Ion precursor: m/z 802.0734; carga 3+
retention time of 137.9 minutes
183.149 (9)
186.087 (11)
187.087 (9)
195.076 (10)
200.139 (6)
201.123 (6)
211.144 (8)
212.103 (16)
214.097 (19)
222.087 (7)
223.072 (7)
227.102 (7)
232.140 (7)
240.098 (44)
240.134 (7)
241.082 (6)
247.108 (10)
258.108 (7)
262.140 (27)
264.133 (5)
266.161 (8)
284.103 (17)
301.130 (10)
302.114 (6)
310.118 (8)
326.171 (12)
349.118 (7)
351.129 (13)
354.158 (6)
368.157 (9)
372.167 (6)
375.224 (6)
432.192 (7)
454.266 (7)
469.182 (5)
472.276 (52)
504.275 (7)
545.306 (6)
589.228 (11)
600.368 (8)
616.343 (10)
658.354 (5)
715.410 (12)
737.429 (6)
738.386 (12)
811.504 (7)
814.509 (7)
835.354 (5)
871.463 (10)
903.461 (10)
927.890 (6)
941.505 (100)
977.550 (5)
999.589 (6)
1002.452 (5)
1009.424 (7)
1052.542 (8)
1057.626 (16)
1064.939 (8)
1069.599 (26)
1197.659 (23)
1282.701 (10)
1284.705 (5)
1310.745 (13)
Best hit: WNANISM[+15.9949]NFLQKPEVAELAGR, probability 99%
Mods: oxidation on M7
Cleavages seen: 11 of 20
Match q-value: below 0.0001
Protein's organism: Chlorobaculum tepidum
Order not shown by the fragments: W1-N2, N4-I5, S6-F9, P13-E14, E17-A19, G20-R21
Ions assigned: 232.140 [y2]; 284.103 [b2-NH3]; 301.130 [b2]; 326.171 [internal PEV]; 349.118 [internal SM[+15.9949]N]; 354.158 [b3-H2O]; 372.167 [b3]; 454.266 [internal KPEV]; 469.182 [b4-NH3]; 545.306 [y5]; 616.343 [y6]; 715.410 [y7]; 871.463 [y16-CH4SO^2]; 903.461 [y16^2]; 941.505 [y9]; 1052.542 [y19^2]; 1069.599 [y10]; 1197.659 [y11]; 1310.745 [y12]

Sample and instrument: Species: Chlorobaculum tepidum TLS. Sample details: material: whole cell lysate; time: 20 hours post incubation. Enzymatic digestion was performed using trypsin. Note that fragmentation was by HCD.